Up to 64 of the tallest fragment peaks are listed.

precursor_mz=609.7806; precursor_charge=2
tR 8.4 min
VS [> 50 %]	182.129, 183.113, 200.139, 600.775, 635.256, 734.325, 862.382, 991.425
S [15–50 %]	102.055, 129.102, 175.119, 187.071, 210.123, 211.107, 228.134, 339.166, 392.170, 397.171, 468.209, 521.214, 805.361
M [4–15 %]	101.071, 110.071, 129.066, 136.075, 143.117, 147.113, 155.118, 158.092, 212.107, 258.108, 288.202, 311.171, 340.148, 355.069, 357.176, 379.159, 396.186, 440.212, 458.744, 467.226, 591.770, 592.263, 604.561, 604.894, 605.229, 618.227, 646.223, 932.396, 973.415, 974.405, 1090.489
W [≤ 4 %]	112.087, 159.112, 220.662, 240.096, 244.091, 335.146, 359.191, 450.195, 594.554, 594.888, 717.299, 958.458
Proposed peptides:
* QVEGAVNEGC[+57.0215]R, 99%
Calculated mass: 1217.5459 Da | Matched intensity: 76% | Bond coverage: 10 of 10 | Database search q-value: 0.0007 | Residues whose order the peaks leave open: none
Fragment matches: 101.071 [a1]; 102.055 [E immonium]; 112.087 [R-NH3 immonium]; 129.066 [internal-GA]; 158.092 [y1-NH3]; 175.119 [y1]; 187.071 [internal-EG]; 200.139 [a2]; 210.123 [b2-H2O]; 211.107 [b2-NH3]; 228.134 [b2]; 240.096 [internal-EGA-H2O]; 244.091 [internal-NE]; 258.108 [internal-EGA]; 335.146 [y2]; 339.166 [b3-H2O]; 340.148 [b3-NH3]; 357.176 [b3]; 392.170 [y3]; 396.186 [b4-H2O]; 397.171 [b4-NH3]; 467.226 [b5-H2O]; 468.209 [b5-NH3]; 521.214 [y4]; 600.775 [precursor-H2O++]; 618.227 [y5-NH3]; 635.256 [y5]; 717.299 [y6-NH3]; 734.325 [y6]; 805.361 [y7]; 862.382 [y8]; 973.415 [y9-H2O]; 974.405 [y9-NH3]; 991.425 [y9]; 1090.489 [y10]

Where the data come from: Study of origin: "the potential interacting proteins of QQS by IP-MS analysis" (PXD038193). Species: Arabidopsis thaliana. Experimental condition: material: anthers; time: flower stage 12-15; genotype: QQS overexpression (35S:QQS-Flag); extract: anti-FLAG immunoprecipitation. enzyme=trypsin. Mass spectrometer: LTQ. Fragmentation method: HCD.